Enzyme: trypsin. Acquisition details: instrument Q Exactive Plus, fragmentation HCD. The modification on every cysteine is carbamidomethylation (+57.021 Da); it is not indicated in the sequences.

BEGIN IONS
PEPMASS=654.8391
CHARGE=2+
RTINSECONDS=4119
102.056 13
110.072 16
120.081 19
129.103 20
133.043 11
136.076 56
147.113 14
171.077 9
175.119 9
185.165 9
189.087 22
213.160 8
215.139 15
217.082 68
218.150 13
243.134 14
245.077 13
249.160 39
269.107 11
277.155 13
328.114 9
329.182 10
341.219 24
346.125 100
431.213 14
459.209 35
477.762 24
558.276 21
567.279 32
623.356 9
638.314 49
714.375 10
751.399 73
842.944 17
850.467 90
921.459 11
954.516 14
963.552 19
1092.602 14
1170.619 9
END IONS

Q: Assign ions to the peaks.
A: E immonium 102.056, y1-18 129.103, Y immonium 136.076, y1 147.113, internal-IV-28 185.165, a2 189.087, internal-IV 213.160, internal-EI-28 215.139, b2 217.082, y2 218.150, internal-EI 243.134, internal-DE 245.077, b3-18 328.114, y3-18 329.182, internal-VIAG 341.219, b3 346.125, a4 431.213, b4 459.209, b5 558.276, y5 567.279, y6 638.314, y7 751.399, y8 850.467, y9 963.552, y10 1092.602

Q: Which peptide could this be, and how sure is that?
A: TDEIVIAGYEAK
Estimated probability: 99%
Lower-ranked matches: none found

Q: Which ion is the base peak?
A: The peak at m/z 346.125 is b3: the first 3 residues (TDE), charge 1+.

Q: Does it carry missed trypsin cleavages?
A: No.

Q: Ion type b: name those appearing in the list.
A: b2, b3, b4 and b5.

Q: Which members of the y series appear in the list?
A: y1, y2, y5, y6, y7, y8, y9 and y10.